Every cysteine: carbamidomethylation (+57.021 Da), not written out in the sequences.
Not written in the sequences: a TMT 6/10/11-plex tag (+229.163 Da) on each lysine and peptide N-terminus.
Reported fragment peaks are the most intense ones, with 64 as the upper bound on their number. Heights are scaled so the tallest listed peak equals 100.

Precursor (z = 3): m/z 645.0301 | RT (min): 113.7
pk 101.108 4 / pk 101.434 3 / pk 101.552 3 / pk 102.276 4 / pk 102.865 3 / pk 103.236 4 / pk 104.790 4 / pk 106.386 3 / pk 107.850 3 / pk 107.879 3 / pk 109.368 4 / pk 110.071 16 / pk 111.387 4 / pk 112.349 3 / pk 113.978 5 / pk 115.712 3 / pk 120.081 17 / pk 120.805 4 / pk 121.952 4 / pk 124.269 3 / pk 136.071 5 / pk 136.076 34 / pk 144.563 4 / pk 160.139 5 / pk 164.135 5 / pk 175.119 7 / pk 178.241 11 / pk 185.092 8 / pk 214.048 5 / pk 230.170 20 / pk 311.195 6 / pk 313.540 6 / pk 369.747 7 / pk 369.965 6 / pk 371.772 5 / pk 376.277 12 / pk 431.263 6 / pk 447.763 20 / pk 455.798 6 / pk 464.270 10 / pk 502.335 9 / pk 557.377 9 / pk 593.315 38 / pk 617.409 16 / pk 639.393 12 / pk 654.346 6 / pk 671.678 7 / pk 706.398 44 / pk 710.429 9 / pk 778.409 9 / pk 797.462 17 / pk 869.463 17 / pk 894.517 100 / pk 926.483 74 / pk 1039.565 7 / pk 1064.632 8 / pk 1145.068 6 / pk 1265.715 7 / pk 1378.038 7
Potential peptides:
1. YAEIYGIPSAHTLLR, high
Modified residues: only the fixed ones
Molecular formula: C87[13C]4H142N21[15N]O24
Theoretical neutral mass: 1932.0672 Da
Backbone bonds with an ion: 11 of 14
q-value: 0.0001
Measured neutral mass: 1932.068 Da
Peak identities:
175.119	y1
502.335	y4
639.393	y5
710.429	y6
797.462	y7
894.517	y8
447.763	y8++
1064.632	y10
464.270	b2
593.315	b3
706.398	b4
869.463	b5
926.483	b6
1039.565	b7
311.195	y5-H2O++
185.092	internal PS
110.071	immonium H
136.076	immonium Y
230.170	whole tag

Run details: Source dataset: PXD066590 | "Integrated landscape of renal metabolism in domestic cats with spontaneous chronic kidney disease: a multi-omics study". The sample originates from Felis catus. Conditions of this sample: material: kidney medulla. Cleavage enzyme: trypsin. Run on Orbitrap Fusion Lumos.